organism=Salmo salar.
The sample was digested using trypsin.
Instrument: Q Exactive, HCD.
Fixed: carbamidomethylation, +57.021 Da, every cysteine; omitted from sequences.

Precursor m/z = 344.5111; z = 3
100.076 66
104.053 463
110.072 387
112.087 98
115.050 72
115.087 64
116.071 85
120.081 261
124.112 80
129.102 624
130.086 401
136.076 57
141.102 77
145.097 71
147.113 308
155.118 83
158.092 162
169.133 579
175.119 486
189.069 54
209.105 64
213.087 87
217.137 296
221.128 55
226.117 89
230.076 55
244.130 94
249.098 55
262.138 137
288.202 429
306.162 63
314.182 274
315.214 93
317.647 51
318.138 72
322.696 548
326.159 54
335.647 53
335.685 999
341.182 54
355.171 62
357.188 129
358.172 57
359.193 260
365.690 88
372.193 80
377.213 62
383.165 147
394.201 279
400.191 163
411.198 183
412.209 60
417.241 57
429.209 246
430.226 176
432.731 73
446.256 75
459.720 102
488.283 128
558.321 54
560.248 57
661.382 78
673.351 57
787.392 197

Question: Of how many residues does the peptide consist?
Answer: It contains 10 residues.

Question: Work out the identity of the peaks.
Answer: y1 +K (147.113), y2 +D (262.138), y3 +P (359.193), y4 +A (430.226), y5 +K (558.321), y6 +D (673.351), y7^2 +G (365.690), y8 +G (787.392), y8^2 (394.201), y9^2 +M (459.720), y1-H2O (129.102), y1-NH3 (130.086), y2-H2O (244.130), y3-H2O (341.182), a2 (217.137), internal-GGD (230.076), internal-GGDK (358.172), immonium M (104.053)

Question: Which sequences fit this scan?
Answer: IMGGDKAPDK
Probability: 99%

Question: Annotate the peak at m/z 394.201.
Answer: It is y8^2 at m/z 394.201: the last 8 residues (GGDKAPDK), charge 2+.

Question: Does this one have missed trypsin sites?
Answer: 1 missed: after K6.

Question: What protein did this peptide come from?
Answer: complement subcomponent C1r (c1r, A0ABM3DC40), residues 457 to 466; it is shared, with other genes numbering 1.